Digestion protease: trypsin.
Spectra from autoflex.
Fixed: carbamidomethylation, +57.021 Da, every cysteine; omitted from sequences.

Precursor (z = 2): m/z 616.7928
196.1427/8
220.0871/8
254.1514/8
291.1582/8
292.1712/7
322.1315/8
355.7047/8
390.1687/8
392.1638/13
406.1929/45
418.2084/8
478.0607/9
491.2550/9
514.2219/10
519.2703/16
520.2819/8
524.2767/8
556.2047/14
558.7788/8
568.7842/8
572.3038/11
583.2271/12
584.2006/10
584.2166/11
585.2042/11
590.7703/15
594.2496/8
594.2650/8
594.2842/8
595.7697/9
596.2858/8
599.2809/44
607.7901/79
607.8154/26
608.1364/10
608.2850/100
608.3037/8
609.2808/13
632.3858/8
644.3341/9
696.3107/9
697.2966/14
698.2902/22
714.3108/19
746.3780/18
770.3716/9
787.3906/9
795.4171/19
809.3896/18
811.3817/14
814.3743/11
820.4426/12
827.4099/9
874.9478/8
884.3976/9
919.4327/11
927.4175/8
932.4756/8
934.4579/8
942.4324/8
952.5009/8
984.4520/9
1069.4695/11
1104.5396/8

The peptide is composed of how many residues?
Residues: 11.

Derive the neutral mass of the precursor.
1231.571 Da, obtained as 2 × (m/z − 1.00728).

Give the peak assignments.
y4 406.1929
y5 +L 519.2703
y7 +YI 795.4171
y8 +H 932.4756
y10 +GD 1104.5396
b6 714.3108
b7 +L 827.4099
b8 +N(+0.98) 942.4324
b5-H2O 583.2271
b5-NH3 584.2166
b6-H2O 696.3107
b6-NH3 697.2966
b7-H2O 809.3896
b10-NH3 1069.4695
p-H2O 2+ 607.7901
p-NH3 2+ 608.2850

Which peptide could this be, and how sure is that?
{"QGDHYILN(+0.98)GSK": "strong"}

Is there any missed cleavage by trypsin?
No missed sites.

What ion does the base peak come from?
The peak at m/z 608.2850 is assigned to p-NH3 2+, which represents the whole peptide after loss of ammonia.

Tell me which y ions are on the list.
y4, y5, y7, y8 and y10.

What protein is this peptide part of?
Isobutyryl-CoA dehydrogenase, mitochondrial (ACAD8, Q9UKU7), residues 179 to 189.